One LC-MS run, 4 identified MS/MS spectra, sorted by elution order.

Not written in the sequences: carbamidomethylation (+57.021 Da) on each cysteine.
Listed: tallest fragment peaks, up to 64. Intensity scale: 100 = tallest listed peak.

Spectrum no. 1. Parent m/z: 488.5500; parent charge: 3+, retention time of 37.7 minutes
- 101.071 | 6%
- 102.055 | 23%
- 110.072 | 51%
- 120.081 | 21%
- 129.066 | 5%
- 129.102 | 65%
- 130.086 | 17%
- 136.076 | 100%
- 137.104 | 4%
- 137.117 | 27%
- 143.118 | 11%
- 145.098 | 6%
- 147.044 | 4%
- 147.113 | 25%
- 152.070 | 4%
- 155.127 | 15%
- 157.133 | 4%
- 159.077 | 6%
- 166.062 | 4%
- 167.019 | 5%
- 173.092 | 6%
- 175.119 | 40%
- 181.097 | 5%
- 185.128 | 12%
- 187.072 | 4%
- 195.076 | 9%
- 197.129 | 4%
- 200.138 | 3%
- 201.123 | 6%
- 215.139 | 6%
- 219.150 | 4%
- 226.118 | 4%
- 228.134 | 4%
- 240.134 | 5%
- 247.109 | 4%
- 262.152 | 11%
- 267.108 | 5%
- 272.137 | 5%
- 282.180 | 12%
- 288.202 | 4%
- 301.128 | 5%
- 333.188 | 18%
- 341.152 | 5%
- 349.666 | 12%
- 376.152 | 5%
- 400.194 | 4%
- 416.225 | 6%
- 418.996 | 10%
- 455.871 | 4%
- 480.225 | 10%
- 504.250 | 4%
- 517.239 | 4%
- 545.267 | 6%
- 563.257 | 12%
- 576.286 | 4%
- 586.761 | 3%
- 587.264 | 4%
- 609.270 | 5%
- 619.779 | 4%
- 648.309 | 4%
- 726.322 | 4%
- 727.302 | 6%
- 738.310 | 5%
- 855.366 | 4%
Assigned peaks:
mz,ion
175.12,y1 +R
262.15,y2 +S
333.19,y3 +A
480.23,y4 +M[+15.9949]
609.27,y5 +E
738.31,y6 +E
586.76,y9 2+ +RDY
563.26,b4
726.32,b5 +Y
855.37,b6 +E
416.23,y4-CH4SO
545.27,y5-CH4SO
400.19,int. QRD
101.07,immonium Q
102.06,immonium E
136.08,immonium Y
587.26,y9 2+ isotope
Suggested sequence: YQRDYEEM[+15.9949]ASR
P(correct): 90%
Competing matches: none

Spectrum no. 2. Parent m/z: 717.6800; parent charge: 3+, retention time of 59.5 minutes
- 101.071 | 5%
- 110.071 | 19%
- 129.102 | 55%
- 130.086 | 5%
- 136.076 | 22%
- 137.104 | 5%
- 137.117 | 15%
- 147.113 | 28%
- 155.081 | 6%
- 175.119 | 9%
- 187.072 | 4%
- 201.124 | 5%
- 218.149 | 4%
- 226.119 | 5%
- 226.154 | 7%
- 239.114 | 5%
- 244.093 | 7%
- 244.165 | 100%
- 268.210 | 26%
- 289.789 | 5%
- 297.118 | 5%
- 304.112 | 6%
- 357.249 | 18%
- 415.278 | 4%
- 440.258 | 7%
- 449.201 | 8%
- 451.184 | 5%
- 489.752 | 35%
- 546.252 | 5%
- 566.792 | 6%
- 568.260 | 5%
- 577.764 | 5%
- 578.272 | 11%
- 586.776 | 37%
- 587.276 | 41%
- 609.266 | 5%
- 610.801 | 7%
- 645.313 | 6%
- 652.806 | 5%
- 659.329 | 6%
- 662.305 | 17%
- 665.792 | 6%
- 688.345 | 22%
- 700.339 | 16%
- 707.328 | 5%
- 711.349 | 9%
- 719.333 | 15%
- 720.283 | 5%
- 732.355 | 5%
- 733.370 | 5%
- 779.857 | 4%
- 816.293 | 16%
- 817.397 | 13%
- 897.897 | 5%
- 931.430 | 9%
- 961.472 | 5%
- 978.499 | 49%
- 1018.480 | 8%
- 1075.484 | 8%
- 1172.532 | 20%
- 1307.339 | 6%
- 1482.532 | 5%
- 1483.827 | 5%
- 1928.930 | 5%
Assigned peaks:
mz,ion
147.11,y1 +K
244.17,y2 +P
357.25,y3 +I
688.35,y6 +DTD
817.40,y7 +E
931.43,y8 +N
1018.48,y9 +S
1075.48,y10 +G
1172.53,y11 +P
586.78,y11 2+
978.50,b8
489.75,b8 2+
566.79,b10 2+ +PG
129.10,y1-H2O
130.09,y1-NH3
226.15,y2-H2O
577.76,y11-H2O 2+
578.27,y11-NH3 2+
961.47,b8-NH3
711.35,parent-H2O 3+
155.08,int. PG
244.09,int. EN
101.07,immonium Q
110.07,immonium H
587.28,y11 2+ isotope
Suggested sequence: IKQHLENDPGSNEDTDIPK via the M+1 peak
P(correct): 90%
Competing matches: none

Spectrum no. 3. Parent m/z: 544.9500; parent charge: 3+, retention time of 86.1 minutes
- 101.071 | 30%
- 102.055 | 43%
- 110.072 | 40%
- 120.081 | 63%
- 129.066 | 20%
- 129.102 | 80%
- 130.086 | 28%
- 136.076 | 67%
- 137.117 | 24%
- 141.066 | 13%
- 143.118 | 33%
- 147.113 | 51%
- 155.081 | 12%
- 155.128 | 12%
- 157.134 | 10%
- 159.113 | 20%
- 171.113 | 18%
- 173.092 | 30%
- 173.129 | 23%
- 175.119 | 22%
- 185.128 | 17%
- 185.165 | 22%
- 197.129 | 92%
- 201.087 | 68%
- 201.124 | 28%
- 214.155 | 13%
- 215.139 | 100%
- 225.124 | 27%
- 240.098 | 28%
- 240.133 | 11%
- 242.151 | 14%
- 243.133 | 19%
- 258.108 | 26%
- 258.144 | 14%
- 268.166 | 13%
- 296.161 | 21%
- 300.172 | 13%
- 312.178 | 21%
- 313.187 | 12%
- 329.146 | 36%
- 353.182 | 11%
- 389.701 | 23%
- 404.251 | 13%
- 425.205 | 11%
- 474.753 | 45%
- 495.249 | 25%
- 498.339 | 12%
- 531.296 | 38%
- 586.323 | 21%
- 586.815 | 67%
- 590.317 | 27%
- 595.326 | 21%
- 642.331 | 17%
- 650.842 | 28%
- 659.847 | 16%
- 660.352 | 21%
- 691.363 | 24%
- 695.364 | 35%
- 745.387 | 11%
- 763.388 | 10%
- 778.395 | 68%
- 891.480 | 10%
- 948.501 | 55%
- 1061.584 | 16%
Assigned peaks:
mz,ion
147.11,y1 +K
404.25,y3 +KE
590.32,y5 +GE
691.36,y6 +T
778.40,y7 +S
389.70,y7 2+
891.48,y8 +L
948.50,y9 +G
474.75,y9 2+
1061.58,y10 +L
531.30,y10 2+
595.33,y11 2+ +Q
659.85,y12 2+ +E
695.36,y13 2+ +A
243.13,b2 +EL
129.10,y1-H2O
130.09,y1-NH3
258.14,y2-H2O
586.32,y11-H2O 2+
586.82,y11-NH3 2+
650.84,y12-H2O 2+
225.12,b2-H2O
296.16,b3-H2O
425.21,b4-H2O
102.06,a1
215.14,a2
143.12,int. LG-CO
157.13,int. LA-CO
171.11,int. LG
173.09,int. AE-CO
173.13,int. LS-CO
185.13,int. LA
201.09,int. AE
201.12,int. LS
214.16,int. QL-CO
240.10,int. EQ-H2O
242.15,int. QL
258.11,int. EQ
329.15,int. AEQ
101.07,immonium Q
660.35,y12 2+ isotope
Suggested sequence: ELAEQLGLSTGEKEK via the M+1 peak
P(correct): 90%
Competing matches: none

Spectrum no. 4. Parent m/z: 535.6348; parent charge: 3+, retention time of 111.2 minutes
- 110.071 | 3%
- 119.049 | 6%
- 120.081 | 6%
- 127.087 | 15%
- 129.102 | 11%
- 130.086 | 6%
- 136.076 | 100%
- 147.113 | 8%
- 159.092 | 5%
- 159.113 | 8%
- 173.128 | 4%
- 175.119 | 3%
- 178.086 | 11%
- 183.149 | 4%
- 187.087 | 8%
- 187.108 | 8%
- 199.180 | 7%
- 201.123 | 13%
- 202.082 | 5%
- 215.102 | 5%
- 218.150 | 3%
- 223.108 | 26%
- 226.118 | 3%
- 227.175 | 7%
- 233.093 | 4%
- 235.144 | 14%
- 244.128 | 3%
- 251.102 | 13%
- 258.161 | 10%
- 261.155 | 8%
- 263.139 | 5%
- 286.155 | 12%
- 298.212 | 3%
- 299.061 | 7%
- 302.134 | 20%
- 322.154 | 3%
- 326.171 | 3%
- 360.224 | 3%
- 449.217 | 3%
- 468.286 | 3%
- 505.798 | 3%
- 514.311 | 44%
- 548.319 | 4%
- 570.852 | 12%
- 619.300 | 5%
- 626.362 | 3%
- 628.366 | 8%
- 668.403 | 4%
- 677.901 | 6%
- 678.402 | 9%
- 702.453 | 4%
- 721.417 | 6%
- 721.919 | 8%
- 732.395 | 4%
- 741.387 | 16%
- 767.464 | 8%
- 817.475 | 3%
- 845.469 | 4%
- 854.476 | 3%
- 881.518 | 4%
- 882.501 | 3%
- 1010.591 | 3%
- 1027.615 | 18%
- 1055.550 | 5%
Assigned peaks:
mz,ion
147.11,y1 +K
817.48,y7
1027.62,y9 +LP
514.31,y9 2+
570.85,y10 2+ +L
628.37,y11 2+ +D
677.90,y12 2+ +V
721.42,y13 2+ +S
251.10,b2 +YS
129.10,y1-H2O
130.09,y1-NH3
1010.59,y9-NH3
505.80,y9-NH3 2+
233.09,b2-H2O
223.11,a2
199.18,int. LL-CO
215.10,int. VD
227.18,int. LL
120.08,immonium F
136.08,immonium Y
678.40,y12 2+ isotope
721.92,y13 2+ isotope
Suggested sequence: YSVDLLPFVQKAPK
P(correct): 85%
Competing matches: another sequence or form, probability 15%

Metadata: Source organism: Homo sapiens. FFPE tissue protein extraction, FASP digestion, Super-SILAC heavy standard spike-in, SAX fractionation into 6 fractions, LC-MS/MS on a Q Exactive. Cleavage enzyme: trypsin. Fragmentation: HCD.